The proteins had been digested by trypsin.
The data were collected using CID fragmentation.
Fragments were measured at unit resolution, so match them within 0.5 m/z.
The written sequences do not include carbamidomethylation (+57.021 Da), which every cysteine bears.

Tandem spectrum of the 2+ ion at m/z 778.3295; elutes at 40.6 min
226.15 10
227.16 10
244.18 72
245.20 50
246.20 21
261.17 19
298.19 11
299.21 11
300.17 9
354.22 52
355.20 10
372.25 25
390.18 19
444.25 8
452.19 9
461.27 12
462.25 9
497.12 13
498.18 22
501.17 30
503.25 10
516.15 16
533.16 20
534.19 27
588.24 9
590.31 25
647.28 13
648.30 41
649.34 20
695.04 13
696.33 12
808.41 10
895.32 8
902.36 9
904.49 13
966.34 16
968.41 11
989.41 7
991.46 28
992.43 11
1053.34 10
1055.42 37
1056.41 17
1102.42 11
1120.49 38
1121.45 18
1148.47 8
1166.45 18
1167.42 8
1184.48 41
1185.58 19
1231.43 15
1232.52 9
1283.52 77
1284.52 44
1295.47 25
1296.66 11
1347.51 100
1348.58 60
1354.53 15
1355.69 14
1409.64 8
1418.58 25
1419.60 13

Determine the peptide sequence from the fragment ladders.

At charge 2+, a precursor m/z of 778.3295 gives a neutral mass of 1554.644 Da.

y ladder from the C-terminus, baseline water + proton = 19.018:
y? 261.17: +242.15 = a gap that fits E + L/I, or K/Q + N (order open)
y? 390.18: +129.01 = E
y? 503.25: +113.07 = L/I
y? 590.31: +87.06 = S
y? 808.41: +218.10 = a gap that fits A + F, or A + M(+15.99), or M + S (order open)
y? 968.41: +160.00 = C(+57.02)
y? 1055.42: +87.01 = S
y? 1184.48: +129.06 = E
y? 1347.51: +163.03 = Y
y? 1418.58: +71.07 = A
Remaining mass between the last y ion and MH+: 137.07 = H

b series, read from the N-terminus, starting from a proton (1.007):
b? 501.17: +500.16 = a gap that this step does not resolve
b? 588.24: +87.07 = S
b? 895.32: +307.08 = a gap that fits C(+57.02) + F, or C(+57.02) + M(+15.99) (order open)
b? 966.34: +71.02 = A
b? 1053.34: +87.00 = S
b? 1166.45: +113.11 = L/I
b? 1295.47: +129.02 = E
b? 1409.64: +114.17 = maybe N, or G + G
Difference between MH+ less water and the last b ion: 128.00 = K/Q

Across the two ladders, b 895.32 to the complement of y 808.41: 147.07 = maybe F, or M(+15.99)

Sequence with mass gaps: HAYESC<gap 147.07>ASLE<gap 114.17>(K/Q). Mass does not tell L from I, so L stands for either.

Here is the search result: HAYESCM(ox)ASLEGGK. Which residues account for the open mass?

M(ox) accounts for the 147.07 gap (calc. 147.035).
GG accounts for the 114.17 gap (calc. 114.043).
Total: 1554.644 Da calculated, 1554.644 Da from the precursor.

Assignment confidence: 0.99
Peak labels:
ion	m/z
y3	261.17
y4	390.18
y5	503.25
y6	590.31
y8	808.41
y9	968.41
y10	1055.42
y11	1184.48
y12	1347.51
y13	1418.58
b4	501.17
b5	588.24
b7	895.32
b8	966.34
b9	1053.34
b10	1166.45
b11	1295.47
b11++	648.30
b13	1409.64
b3-H2O	354.22
b10-H2O	1148.47
b3 or y4-H2O	372.25
b3-H2O M+1	355.20
y10 M+1	1056.41
y11 M+1	1185.58
b11 M+1	1296.66
y12 M+1	1348.58
y13 M+1	1419.60